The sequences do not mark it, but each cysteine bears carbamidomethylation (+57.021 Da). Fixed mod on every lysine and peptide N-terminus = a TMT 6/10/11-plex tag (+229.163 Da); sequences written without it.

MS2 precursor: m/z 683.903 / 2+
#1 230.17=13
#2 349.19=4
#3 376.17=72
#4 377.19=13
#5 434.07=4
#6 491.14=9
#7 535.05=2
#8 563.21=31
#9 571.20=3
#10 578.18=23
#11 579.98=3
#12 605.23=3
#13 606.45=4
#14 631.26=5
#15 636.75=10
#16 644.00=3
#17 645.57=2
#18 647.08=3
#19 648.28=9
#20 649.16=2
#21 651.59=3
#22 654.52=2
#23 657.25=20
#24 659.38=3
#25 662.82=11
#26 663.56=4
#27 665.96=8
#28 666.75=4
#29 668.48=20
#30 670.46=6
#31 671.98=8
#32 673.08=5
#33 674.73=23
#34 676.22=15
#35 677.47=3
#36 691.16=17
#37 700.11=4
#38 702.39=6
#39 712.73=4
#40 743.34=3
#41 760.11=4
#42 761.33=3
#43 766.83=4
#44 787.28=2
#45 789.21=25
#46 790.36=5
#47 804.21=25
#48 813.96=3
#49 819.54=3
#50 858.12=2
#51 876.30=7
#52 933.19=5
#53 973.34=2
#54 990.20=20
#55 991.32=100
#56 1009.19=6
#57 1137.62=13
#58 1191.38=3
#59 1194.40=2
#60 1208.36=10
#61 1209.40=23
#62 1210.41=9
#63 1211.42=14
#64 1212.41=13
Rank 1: FGELLSDK (0.99)
Modified residues: only the fixed ones
Chemical formula: C57[13C]8H105N11[15N]2O18
Share of listed intensity explained: 57%
Bond coverage: 7 of 7
Protein match: Janus kinase and microtubule interacting protein 2 (Jakmip2, D3YXK0)
Location: 735-742
Identified fragments: {"349.19": "a1", "376.17": "y1", "434.07": "b2", "491.14": "y2", "535.05": "a3", "563.21": "b3", "578.18": "y3", "648.28": "a4", "674.73": "prec-H2O^2", "676.22": "b4", "691.16": "y4", "787.28": "y5-NH3", "789.21": "b5", "790.36": "b5 M+1", "804.21": "y5", "876.30": "b6", "990.20": "y7", "991.32": "b7"}

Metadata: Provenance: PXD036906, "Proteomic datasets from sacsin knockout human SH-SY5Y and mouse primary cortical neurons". Sample organism: Mus musculus. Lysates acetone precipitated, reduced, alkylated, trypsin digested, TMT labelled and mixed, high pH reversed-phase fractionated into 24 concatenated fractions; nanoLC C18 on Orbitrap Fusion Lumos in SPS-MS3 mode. Protease for the digest: trypsin. Fragmentation used: CID. Fragment m/z values are accurate only to about 0.5.